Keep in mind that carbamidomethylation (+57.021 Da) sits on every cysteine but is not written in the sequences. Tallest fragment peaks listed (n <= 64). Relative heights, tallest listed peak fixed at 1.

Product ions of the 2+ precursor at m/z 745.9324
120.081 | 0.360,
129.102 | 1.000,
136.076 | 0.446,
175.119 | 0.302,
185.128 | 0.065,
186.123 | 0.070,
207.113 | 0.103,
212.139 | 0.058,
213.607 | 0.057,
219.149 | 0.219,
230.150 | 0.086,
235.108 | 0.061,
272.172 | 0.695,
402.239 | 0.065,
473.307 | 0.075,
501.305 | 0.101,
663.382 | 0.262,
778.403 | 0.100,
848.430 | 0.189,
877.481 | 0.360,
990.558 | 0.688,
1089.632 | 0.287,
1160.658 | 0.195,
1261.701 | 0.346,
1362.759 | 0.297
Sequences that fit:
- KTTAVIVDEFVLR (near certain, 99%)
Explained intensity: 55%; Observed mass: 1489.850 Da
Peak annotations:
120.081: imm(F)
175.119: y1
212.139: b2-H2O
230.150: b2
402.239: b4
473.307: a5
501.305: b5
663.382: y5
778.403: y6
877.481: y7
990.558: y8
1089.632: y9
1160.658: y10
1261.701: y11
1362.759: y12

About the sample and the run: The material is from Microbacterium sp. Sample details: strain: HG3. enzyme=trypsin. The spectra were recorded on Q Exactive HF.